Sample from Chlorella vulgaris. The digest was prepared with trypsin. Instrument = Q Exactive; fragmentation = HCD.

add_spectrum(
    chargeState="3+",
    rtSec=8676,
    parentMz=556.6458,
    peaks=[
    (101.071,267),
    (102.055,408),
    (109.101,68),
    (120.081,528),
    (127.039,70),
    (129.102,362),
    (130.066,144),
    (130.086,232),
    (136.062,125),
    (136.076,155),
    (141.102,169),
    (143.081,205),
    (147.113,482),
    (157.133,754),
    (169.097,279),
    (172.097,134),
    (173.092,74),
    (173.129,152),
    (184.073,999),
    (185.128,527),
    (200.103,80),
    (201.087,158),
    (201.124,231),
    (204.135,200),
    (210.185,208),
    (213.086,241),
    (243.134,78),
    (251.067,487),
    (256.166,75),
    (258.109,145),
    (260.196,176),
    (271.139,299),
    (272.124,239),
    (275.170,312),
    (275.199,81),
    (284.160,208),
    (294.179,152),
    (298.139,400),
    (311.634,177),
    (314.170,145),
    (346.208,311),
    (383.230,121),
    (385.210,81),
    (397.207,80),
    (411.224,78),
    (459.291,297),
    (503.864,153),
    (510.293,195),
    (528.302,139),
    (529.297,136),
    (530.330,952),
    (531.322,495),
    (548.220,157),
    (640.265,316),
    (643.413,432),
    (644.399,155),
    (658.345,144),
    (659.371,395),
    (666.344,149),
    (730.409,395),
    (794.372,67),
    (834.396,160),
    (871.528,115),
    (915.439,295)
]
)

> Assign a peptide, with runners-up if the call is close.
ALETLPAELAEALAAGK 0.99

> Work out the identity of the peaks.
m/z 102.055: E immonium
m/z 129.102: y1-H2O
m/z 130.086: y1-NH3
m/z 147.113: y1
m/z 157.133: a2
m/z 185.128: b2
m/z 200.103: AAG internal
m/z 204.135: y2
m/z 256.166: ALA internal
m/z 272.124: AEA internal
m/z 275.170: y3
m/z 298.139: PAE internal
m/z 314.170: b3
m/z 346.208: y4
m/z 383.230: TLPA internal
m/z 385.210: AELA internal
m/z 397.207: b4-H2O
m/z 411.224: LPAE internal
m/z 459.291: y5
m/z 510.293: b5-H2O
m/z 528.302: b5
m/z 530.330: y6
m/z 659.371: y7
m/z 730.409: y8